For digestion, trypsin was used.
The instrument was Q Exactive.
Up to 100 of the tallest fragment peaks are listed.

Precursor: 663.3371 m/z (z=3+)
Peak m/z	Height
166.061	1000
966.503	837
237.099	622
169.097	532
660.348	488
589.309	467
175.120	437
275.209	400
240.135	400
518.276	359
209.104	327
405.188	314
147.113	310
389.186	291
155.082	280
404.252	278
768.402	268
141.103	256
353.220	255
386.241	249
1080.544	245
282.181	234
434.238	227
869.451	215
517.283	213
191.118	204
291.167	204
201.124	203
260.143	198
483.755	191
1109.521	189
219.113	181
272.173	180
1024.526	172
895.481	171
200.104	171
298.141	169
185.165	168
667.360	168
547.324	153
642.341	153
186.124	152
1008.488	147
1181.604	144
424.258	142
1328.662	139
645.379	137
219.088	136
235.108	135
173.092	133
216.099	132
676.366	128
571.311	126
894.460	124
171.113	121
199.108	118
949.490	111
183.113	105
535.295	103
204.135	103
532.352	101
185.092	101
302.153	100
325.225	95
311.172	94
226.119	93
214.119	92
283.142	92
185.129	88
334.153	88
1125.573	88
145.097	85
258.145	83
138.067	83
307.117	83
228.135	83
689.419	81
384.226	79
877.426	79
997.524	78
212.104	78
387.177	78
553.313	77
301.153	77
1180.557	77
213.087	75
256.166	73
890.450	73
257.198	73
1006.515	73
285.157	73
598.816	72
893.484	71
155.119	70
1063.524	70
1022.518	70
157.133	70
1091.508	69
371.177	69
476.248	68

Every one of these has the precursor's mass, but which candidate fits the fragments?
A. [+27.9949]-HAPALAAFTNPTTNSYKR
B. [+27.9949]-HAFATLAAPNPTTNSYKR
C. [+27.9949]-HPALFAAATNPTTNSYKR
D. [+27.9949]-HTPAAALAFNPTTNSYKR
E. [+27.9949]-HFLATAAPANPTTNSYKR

Answer: A, [+27.9949]-HAPALAAFTNPTTNSYKR. Compare the matched b and y ions: 18 for A, 13 for B, 12 for C, 10 for D and 11 for E.

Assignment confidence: 0.90
Fragment ions:
175.120 → y1
553.313 → y4
667.360 → y5
768.402 → y6
869.451 → y7
966.503 → y8
483.755 → y8++
1080.544 → y9
1181.604 → y10
1328.662 → y11
166.061 → b1
237.099 → b2
334.153 → b3
405.188 → b4
518.276 → b5
589.309 → b6
660.348 → b7
1022.518 → b10
535.295 → y4-H2O
949.490 → y8-NH3
1063.524 → y9-NH3
219.088 → b2-H2O
387.177 → b4-H2O
642.341 → b7-H2O
890.450 → b9-H2O
138.067 → a1
209.104 → a2
141.103 → AP-CO internal
157.133 → AL-CO internal
169.097 → AP internal
171.113 → PT-CO internal
185.129 → AL internal
191.118 → AF-CO internal
199.108 → PT internal
212.104 → NP internal
216.099 → TN internal
219.113 → AF internal
240.135 → APA internal
256.166 → ALA internal
282.181 → PAL internal
353.220 → APAL internal
424.258 → PALAA internal